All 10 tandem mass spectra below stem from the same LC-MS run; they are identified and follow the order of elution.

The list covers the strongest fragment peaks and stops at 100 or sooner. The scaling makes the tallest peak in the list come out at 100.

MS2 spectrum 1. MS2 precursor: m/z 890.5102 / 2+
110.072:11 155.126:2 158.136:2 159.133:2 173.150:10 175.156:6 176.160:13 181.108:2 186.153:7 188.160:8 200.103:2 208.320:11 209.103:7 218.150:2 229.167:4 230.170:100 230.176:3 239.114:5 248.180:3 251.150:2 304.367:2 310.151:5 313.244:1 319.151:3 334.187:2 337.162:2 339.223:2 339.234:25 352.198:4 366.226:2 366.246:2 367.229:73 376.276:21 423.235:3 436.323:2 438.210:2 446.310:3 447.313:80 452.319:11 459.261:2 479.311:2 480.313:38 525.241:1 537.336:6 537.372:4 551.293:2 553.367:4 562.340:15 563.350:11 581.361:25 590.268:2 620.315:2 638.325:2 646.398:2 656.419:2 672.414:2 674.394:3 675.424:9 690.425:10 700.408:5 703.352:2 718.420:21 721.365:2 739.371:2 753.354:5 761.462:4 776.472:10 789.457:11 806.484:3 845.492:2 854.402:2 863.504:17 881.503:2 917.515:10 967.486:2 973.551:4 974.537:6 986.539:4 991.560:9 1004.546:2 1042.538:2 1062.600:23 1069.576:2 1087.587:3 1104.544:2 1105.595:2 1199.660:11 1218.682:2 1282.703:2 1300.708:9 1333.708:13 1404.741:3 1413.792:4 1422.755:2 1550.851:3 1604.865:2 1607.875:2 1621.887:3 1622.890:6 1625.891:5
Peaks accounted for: {"imm(H)": 110.072, "internal-HA-CO": 181.108, "internal-AQ": 200.103, "internal-HA": 209.103, "tag ion": 230.170, "internal-TH": 239.114, "internal-THA": 310.151, "internal-LTH-H2O": 334.187, "internal-HAQ": 337.162, "a1": 339.234, "internal-LTH": 352.198, "b1": 367.229, "y1": 376.276, "internal-LTHA": 423.235, "internal-THAQ": 438.210, "y2": 447.313, "a2": 452.319, "b6^2+": 459.261, "b2": 480.313, "a3": 553.367, "y3": 562.340, "b3-H2O": 563.350, "b3": 581.361, "y4": 675.424, "a4": 690.425, "b4-H2O": 700.408, "b4": 718.420, "a5": 761.462, "y5": 776.472, "b5": 789.457, "y6-H2O": 845.492, "y6": 863.504, "precursor-H2O^2+": 881.503, "b6": 917.515, "y7-H2O": 973.551, "y7-NH3": 974.537, "b7-H2O": 986.539, "y7": 991.560, "b7": 1004.546, "y8": 1062.600, "b8-H2O": 1087.587, "b8": 1105.595, "y9": 1199.660, "b9": 1218.682, "y10-H2O": 1282.703, "y10": 1300.708, "b10": 1333.708, "b11": 1404.741, "y11": 1413.792}
Likeliest peptide: (tmt)-HLTHAQSTLDAK(tmt) 0.99
Chemical formula: C72[13C]8H132N20[15N]2O23
Intensity explained: 80%
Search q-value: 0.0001
Protein: 3-beta-hydroxysteroid-Delta(8),Delta(7)-isomerase (EBP, Q15125)
Protein positions: 210-221
Residues the ladder does not order: none

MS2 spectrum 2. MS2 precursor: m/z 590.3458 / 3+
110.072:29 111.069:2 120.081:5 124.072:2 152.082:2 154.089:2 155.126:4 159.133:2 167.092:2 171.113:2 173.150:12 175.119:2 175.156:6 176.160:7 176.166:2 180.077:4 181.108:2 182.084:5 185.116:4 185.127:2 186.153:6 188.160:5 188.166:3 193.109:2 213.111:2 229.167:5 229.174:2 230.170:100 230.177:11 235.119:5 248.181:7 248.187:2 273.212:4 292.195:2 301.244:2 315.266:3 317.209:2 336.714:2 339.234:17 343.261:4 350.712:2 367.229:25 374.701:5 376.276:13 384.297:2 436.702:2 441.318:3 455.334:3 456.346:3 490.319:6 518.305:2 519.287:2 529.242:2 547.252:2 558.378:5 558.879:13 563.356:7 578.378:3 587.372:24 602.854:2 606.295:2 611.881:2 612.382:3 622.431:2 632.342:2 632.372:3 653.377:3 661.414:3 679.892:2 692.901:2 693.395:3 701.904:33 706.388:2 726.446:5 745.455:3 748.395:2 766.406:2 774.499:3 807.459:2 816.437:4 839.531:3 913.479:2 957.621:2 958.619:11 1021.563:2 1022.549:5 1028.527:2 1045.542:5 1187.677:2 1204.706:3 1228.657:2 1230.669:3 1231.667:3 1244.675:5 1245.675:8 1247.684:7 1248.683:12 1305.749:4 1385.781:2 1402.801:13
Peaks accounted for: {"imm(H)": 110.072, "imm(F)": 120.081, "tag ion": 230.170, "a1": 339.234, "b1": 367.229, "b6-H2O^2+": 374.701, "y1": 376.276, "y2": 490.319, "internal-PTGGSF": 547.252, "y3": 587.372, "y9^2+": 602.854, "y10^2+": 653.377, "y11-H2O^2+": 692.901, "y11-NH3^2+": 693.395, "y11^2+": 701.904, "y4-NH3": 726.446, "b6-H2O": 748.395, "b6": 766.406, "y5-NH3": 839.531, "b7": 913.479, "y9-NH3": 1187.677, "y9": 1204.706, "y10": 1305.749, "y11-NH3": 1385.781, "y11": 1402.801}
Likeliest peptide: (tmt)-HPTGGSFIRPNK(tmt) 0.99
Chemical formula: C74[13C]8H131N21[15N]2O20
Intensity explained: 52%
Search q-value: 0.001
Protein: Tubulin-specific chaperone E (TBCE, Q15813)
Protein positions: 63-74
Residues the ladder does not order: G4-S6, I8-R9

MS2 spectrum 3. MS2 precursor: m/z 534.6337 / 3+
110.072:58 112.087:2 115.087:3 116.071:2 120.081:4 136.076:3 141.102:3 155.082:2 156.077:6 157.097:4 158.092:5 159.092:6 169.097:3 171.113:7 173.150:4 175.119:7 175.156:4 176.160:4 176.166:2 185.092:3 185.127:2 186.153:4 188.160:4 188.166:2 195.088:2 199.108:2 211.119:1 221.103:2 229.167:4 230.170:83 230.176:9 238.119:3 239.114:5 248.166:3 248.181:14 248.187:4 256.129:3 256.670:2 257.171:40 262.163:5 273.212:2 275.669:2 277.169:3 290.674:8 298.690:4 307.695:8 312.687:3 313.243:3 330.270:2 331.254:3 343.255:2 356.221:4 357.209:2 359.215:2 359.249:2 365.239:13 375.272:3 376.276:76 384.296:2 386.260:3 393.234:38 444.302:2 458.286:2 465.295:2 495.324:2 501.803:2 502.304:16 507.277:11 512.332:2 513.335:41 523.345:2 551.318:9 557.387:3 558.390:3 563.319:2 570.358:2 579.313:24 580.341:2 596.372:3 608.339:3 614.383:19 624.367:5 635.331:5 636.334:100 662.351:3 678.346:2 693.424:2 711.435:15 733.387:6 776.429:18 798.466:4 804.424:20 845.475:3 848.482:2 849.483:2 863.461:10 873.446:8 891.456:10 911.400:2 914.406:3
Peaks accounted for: {"imm(H)": 110.072, "imm(Y)": 136.076, "internal-PA-CO": 141.102, "internal-GP": 155.082, "internal-SP-CO": 157.097, "imm(W)": 159.092, "internal-PA": 169.097, "internal-PT-CO": 171.113, "internal-SP": 185.092, "internal-PT": 199.108, "internal-TH-CO": 211.119, "internal-TH-H2O": 221.103, "tag ion": 230.170, "internal-PAS-H2O": 238.119, "internal-TH": 239.114, "internal-PAS": 256.129, "y2^2+": 257.171, "y3-H2O^2+": 298.690, "y3^2+": 307.695, "y4^2+": 356.221, "y1-NH3": 359.249, "a1": 365.239, "y1": 376.276, "b1": 393.234, "y2-H2O": 495.324, "y2": 513.335, "a2": 551.318, "b2": 579.313, "y3-H2O": 596.372, "a3": 608.339, "y3": 614.383, "b3": 636.334, "y4-H2O": 693.424, "y4": 711.435, "b4": 733.387, "a5": 776.429, "y5": 798.466, "b5": 804.424, "a6": 863.461, "b6-H2O": 873.446, "b6": 891.456}
Likeliest peptide: (tmt)-YWGPASPTHK(tmt) 0.99
Chemical formula: C70[13C]8H114N16[15N]2O18
Intensity explained: 76%
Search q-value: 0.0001
Protein: Epidermal growth factor receptor kinase substrate 8-like protein 2 (EPS8L2, Q9H6S3)
Protein positions: 565-574
Residues the ladder does not order: none

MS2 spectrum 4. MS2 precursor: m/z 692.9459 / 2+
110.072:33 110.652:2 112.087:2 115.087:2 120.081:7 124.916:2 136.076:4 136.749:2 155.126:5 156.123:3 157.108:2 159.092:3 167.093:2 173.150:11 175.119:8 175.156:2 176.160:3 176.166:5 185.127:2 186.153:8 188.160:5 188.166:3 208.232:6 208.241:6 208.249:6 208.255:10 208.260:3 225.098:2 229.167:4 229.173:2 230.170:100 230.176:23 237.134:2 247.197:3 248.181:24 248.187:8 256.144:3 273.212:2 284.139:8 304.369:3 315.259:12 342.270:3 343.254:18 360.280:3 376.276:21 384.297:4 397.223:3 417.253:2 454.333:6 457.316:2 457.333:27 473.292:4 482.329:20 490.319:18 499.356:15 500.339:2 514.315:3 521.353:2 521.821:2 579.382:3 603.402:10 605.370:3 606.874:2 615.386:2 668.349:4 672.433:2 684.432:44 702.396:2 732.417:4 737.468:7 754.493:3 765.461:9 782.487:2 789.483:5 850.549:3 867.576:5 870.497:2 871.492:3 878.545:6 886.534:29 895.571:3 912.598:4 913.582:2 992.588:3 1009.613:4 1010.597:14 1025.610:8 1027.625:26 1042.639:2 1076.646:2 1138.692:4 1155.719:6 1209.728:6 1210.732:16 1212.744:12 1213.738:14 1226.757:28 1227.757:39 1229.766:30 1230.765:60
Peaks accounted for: {"imm(R-NH3)": 112.087, "imm(W)": 159.092, "tag ion": 230.170, "a1": 315.259, "b1": 343.254, "y1": 376.276, "internal-PWI": 397.223, "y2-NH3": 473.292, "b2-NH3": 482.329, "y2": 490.319, "b2": 499.356, "y6^2+": 521.821, "b3-NH3": 579.382, "y3": 603.402, "precursor-NH3^2+": 684.432, "a4": 754.493, "b4-NH3": 765.461, "b4": 782.487, "y4": 789.483, "a5": 867.576, "b5-NH3": 878.545, "y5": 886.534, "b5": 895.571, "b6-NH3": 992.588, "b6": 1009.613, "y6-NH3": 1025.610, "y6": 1042.639}
Likeliest peptide: (tmt)-IRPWINK(tmt) 0.99
Chemical formula: C60[13C]8H111N15[15N]2O13
Intensity explained: 38%
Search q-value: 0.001
Protein: RNA-binding protein 25 (RBM25, P49756)
Protein positions: 771-777
Residues the ladder does not order: none

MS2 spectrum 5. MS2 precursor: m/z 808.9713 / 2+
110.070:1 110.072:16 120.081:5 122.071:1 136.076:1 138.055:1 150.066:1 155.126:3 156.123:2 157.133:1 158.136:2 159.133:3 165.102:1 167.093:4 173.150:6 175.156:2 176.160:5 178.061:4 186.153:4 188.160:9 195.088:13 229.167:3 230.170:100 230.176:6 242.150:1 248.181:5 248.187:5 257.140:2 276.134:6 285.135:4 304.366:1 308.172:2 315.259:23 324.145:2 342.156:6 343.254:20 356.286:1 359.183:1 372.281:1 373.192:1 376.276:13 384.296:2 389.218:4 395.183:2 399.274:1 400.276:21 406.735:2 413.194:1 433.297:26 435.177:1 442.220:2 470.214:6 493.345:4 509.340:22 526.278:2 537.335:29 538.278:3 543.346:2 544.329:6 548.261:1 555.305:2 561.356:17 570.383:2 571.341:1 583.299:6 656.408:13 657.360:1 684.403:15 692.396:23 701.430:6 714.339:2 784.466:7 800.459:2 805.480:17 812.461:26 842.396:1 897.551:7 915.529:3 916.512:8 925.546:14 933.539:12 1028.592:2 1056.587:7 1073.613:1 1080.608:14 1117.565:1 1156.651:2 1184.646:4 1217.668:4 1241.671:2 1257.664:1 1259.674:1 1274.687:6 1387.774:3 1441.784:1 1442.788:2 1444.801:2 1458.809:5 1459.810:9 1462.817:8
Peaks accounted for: {"imm(H)": 110.072, "imm(F)": 120.081, "internal-GH-CO": 167.093, "internal-GH": 195.088, "tag ion": 230.170, "internal-QL": 242.150, "internal-HF-CO": 257.140, "internal-FQ": 276.134, "internal-HF": 285.135, "a1": 315.259, "internal-GHF": 342.156, "b1": 343.254, "a2": 372.281, "internal-QLM": 373.192, "y1": 376.276, "internal-FQL": 389.218, "b2": 400.276, "b5^2+": 406.735, "internal-HFQ": 413.194, "y2": 433.297, "internal-GHFQ": 470.214, "a3": 509.340, "internal-HFQL": 526.278, "b3": 537.335, "y3-H2O": 543.346, "y3-NH3": 544.329, "y3": 561.356, "a4": 656.408, "b4": 684.403, "y4": 692.396, "a5": 784.466, "precursor-NH3^2+": 800.459, "y5": 805.480, "b5": 812.461, "a6": 897.551, "y6-NH3": 916.512, "b6": 925.546, "y6": 933.539, "a7": 1028.592, "b7": 1056.587, "y7": 1080.608, "a8": 1156.651, "b8": 1184.646, "y8": 1217.668, "b9": 1241.671, "y9-NH3": 1257.664, "y9": 1274.687}
Likeliest peptide: (tmt)-IGHFQLMQGK(tmt) 0.99
Chemical formula: C68[13C]8H123N17[15N]2O17S
Intensity explained: 79%
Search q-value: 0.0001
Protein: Isovaleryl-CoA dehydrogenase, mitochondrial (IVD, P26440)
Protein positions: 319-328
Residues the ladder does not order: none

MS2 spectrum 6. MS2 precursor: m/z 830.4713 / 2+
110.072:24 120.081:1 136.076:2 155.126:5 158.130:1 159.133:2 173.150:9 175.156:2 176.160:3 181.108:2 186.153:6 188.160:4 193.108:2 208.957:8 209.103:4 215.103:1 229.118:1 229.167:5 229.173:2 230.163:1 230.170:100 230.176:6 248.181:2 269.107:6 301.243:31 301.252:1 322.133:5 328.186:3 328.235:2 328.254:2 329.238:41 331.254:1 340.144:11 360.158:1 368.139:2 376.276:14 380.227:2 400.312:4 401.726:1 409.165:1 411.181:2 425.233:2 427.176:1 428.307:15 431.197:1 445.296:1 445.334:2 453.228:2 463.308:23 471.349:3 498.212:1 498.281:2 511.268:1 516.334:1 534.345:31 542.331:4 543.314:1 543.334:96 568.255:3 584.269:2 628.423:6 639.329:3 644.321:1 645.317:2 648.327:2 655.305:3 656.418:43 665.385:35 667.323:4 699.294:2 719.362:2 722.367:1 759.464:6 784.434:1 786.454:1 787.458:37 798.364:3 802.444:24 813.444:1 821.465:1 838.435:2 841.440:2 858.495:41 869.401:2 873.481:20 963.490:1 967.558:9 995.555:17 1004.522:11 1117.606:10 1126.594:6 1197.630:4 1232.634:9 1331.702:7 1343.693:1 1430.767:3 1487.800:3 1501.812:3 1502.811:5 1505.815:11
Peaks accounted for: {"imm(H)": 110.072, "internal-AH-CO": 181.108, "internal-AH": 209.103, "internal-VD": 215.103, "internal-DL": 229.118, "tag ion": 230.170, "internal-HM": 269.107, "a1": 301.243, "internal-VDL": 328.186, "b1": 329.238, "internal-MAH": 340.144, "internal-DLM": 360.158, "y1": 376.276, "a2": 400.312, "y5^2+": 401.726, "internal-AHMA": 411.181, "internal-HMAS": 427.176, "b2": 428.307, "internal-DLMA": 431.197, "y2-H2O": 445.296, "internal-LMAH": 453.228, "y2": 463.308, "b7^2+": 498.281, "y3-H2O": 516.334, "y3": 534.345, "b3": 543.334, "a4": 628.423, "b4": 656.418, "y4": 665.385, "a5": 759.464, "y5-H2O": 784.434, "b5": 787.458, "y5": 802.444, "precursor-H2O^2+": 821.465, "b6": 858.495, "y6": 873.481, "a7": 967.558, "b7": 995.555, "y7": 1004.522, "y8": 1117.606, "b8": 1126.594, "b9": 1197.630, "y9": 1232.634, "y10": 1331.702}
Likeliest peptide: (tmt)-VVDLMAHMASK(tmt) 0.99
Chemical formula: C67[13C]8H128N16[15N]2O19S2
Intensity explained: 82%
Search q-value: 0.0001
Protein: Glyceraldehyde-3-phosphate dehydrogenase (GAPDH, P04406)
Protein positions: 324-334
Residues the ladder does not order: none

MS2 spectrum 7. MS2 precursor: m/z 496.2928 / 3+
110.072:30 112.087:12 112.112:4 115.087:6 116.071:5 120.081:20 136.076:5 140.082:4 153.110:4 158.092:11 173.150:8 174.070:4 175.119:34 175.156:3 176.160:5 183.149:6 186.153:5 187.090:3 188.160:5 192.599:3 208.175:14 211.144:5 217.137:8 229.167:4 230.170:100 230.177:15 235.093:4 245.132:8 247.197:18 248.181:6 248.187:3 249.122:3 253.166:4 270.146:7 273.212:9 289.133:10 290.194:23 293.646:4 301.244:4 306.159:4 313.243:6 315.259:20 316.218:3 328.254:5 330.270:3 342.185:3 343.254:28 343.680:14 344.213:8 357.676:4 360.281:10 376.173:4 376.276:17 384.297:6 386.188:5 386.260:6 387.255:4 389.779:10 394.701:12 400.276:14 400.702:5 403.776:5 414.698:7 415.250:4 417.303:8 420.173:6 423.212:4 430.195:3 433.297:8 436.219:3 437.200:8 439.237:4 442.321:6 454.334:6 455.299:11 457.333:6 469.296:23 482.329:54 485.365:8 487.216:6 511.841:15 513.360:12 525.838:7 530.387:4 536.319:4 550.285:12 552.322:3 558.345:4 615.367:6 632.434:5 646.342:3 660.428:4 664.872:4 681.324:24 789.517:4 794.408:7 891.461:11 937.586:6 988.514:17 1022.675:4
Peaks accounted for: {"imm(R-NH3)": 112.087, "y1-NH3": 158.092, "y1": 175.119, "tag ion": 230.170, "y2-NH3": 289.133, "b3-NH3^2+": 290.194, "y2": 306.159, "a1": 315.259, "internal-PIM": 342.185, "b1": 343.254, "internal-MIM": 376.173, "b5^2+": 403.776, "y3-NH3": 420.173, "y3": 437.200, "internal-PPIM": 439.237, "b6^2+": 469.296, "b2-NH3": 482.329, "b7^2+": 525.838, "y4": 550.285, "internal-PPIMI": 552.322, "y5": 681.324, "b5-NH3": 789.517, "y6": 794.408, "y7": 891.461, "b6": 937.586, "y8": 988.514}
Likeliest peptide: (tmt)-LRPPIMIMMR 0.99
Chemical formula: C63[13C]4H120N17[15N]O13S3
Intensity explained: 46%
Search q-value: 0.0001
Protein: Lanosterol 14-alpha demethylase (CYP51A1, Q16850)
Protein positions: 379-388
Residues the ladder does not order: none

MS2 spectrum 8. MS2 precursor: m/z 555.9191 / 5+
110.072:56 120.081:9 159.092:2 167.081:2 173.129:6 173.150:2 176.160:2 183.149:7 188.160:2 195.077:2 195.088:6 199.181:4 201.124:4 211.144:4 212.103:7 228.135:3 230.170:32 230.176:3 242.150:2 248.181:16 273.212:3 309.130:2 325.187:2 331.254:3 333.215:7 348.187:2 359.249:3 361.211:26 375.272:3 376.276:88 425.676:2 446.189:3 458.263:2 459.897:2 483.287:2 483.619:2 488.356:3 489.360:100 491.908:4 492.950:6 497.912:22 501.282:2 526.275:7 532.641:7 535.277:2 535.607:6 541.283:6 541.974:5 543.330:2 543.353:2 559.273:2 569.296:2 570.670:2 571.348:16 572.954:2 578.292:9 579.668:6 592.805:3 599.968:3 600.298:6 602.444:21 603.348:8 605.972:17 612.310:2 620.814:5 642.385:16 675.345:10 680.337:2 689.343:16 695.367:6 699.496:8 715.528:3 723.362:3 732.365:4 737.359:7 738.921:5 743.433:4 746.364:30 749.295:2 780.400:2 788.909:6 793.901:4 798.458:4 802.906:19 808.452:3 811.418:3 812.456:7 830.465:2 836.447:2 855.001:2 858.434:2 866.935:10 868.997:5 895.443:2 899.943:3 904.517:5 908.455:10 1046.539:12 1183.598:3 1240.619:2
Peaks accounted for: {"imm(H)": 110.072, "internal-TV-CO": 173.129, "internal-PL-CO": 183.149, "internal-HG": 195.088, "internal-TV": 201.124, "internal-PL": 211.144, "internal-NL": 228.135, "tag ion": 230.170, "internal-LQ": 242.150, "internal-GHN": 309.130, "a1": 333.215, "y1-NH3": 359.249, "b1": 361.211, "y1": 376.276, "internal-HGHN": 446.189, "b2": 458.263, "b11^3+": 459.897, "y2": 489.360, "b12^3+": 497.912, "b13^3+": 535.607, "a3": 543.353, "b3": 571.348, "b14^3+": 578.292, "y3": 602.444, "b10^2+": 620.814, "b4": 642.385, "b11-H2O^2+": 680.337, "b11^2+": 689.343, "y4": 715.528, "b12-H2O^2+": 737.359, "b5": 743.433, "b12^2+": 746.364, "b13-H2O^2+": 793.901, "b13^2+": 802.906, "b6-H2O": 812.456, "b6": 830.465, "b14^2+": 866.935, "b15-H2O^2+": 908.455, "b8": 1046.539, "b9": 1183.598, "b10": 1240.619}
Likeliest peptide: (tmt)-MPLATSTDHGHNLQTVQLLIK(tmt) 0.99
Chemical formula: C117[13C]8H209N31[15N]2O35S
Intensity explained: 70%
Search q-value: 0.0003
Protein: Spectrin beta chain, non-erythrocytic 1 (SPTBN1, Q01082)
Protein positions: 1505-1525
Residues the ladder does not order: T7-D8, T15-Q17

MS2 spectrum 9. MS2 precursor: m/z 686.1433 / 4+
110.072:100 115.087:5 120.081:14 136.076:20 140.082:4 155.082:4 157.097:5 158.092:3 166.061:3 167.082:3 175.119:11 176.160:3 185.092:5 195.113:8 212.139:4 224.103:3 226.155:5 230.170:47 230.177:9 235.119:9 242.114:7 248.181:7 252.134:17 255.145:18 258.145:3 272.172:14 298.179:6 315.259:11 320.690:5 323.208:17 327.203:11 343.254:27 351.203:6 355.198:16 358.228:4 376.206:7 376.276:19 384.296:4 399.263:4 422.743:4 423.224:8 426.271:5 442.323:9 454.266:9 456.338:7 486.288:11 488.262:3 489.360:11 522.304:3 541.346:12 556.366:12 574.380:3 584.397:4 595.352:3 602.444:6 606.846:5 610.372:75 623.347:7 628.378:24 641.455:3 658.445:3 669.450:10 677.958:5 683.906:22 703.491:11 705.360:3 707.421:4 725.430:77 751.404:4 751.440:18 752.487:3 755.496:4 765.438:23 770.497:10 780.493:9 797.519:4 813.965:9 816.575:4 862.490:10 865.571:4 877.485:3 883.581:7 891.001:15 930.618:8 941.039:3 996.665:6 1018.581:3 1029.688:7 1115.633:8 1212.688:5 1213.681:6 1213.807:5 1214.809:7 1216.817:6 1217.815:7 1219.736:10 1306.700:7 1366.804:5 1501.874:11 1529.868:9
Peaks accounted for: {"imm(H)": 110.072, "imm(F)": 120.081, "imm(Y)": 136.076, "internal-PG": 155.082, "internal-GV": 157.097, "y1-NH3": 158.092, "internal-PS-H2O": 167.082, "y1": 175.119, "internal-PS": 185.092, "internal-PP": 195.113, "internal-PSG-H2O": 224.103, "tag ion": 230.170, "internal-HP": 235.119, "internal-PSG": 242.114, "internal-PPG": 252.134, "y2-NH3": 255.145, "internal-SGL": 258.145, "y2": 272.172, "a1": 315.259, "b1": 343.254, "internal-PPGV": 351.203, "internal-PSGL": 355.198, "b5^2+": 399.263, "y8-H2O^2+": 422.743, "internal-PPLD": 423.224, "internal-PSGLV": 454.266, "b2": 456.338, "internal-PPGVH": 488.262, "y5": 541.346, "b3": 584.397, "y12^2+": 606.846, "b9^2+": 610.372, "y6": 628.378, "b10^2+": 683.906, "y7-H2O": 707.421, "y7": 725.430, "b11^2+": 765.438, "b5-NH3": 780.493, "b5": 797.519, "b12^2+": 813.965, "y8": 862.490, "b14^2+": 891.001, "y10": 1018.581, "y11": 1115.633, "y12": 1212.688, "y12 isotope": 1213.681, "b9": 1219.736, "b10": 1366.804, "a11": 1501.874, "b11": 1529.868}
Likeliest peptide: (tmt)-LLQGRPPLDFYPPGVHPSGLVPR 0.99
Chemical formula: C126[13C]4H202N33[15N]O31
Intensity explained: 69%
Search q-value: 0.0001
Protein: Protein PRRC2A (PRRC2A, P48634)
Protein positions: 734-756
Residues the ladder does not order: G4-R5, P6-D9, G19-V21

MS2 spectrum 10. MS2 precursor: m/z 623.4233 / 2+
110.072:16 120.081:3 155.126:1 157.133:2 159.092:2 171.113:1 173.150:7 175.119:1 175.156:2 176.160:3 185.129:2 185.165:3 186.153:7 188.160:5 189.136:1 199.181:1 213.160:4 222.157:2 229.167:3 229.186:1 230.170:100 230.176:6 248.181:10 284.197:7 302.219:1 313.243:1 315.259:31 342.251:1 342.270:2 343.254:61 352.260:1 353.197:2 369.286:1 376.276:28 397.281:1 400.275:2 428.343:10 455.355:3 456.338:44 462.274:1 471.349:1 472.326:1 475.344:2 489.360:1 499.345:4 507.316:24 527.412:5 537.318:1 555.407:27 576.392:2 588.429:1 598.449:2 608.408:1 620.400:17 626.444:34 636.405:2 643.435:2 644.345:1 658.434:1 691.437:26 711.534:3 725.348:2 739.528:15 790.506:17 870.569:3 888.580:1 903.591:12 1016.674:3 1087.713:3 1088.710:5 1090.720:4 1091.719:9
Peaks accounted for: {"internal-AL-CO": 157.133, "internal-VA": 171.113, "internal-AL": 185.129, "internal-IV-CO": 185.165, "internal-IV": 213.160, "tag ion": 230.170, "internal-IVA": 284.197, "a1": 315.259, "b1": 343.254, "y1": 376.276, "internal-IVAL": 397.281, "a2": 428.343, "b2": 456.338, "y2": 507.316, "a3": 527.412, "b3": 555.407, "a4": 598.449, "y3": 620.400, "b4": 626.444, "y4": 691.437, "a5": 711.534, "b5": 739.528, "y5": 790.506, "b6": 870.569, "y6": 903.591}
Likeliest peptide: (tmt)-LIVALMK(tmt) 0.95
Chemical formula: C53[13C]8H110N10[15N]2O12S
Intensity explained: 78%
Residues the ladder does not order: none

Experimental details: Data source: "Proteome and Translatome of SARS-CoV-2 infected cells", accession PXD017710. The sample derives from Homo sapiens. Sample details: run type: fraction series; material: cells; fraction: 8. Cleaved with trypsin. The instrument in this experiment was Q Exactive HF; ions were fragmented by HCD.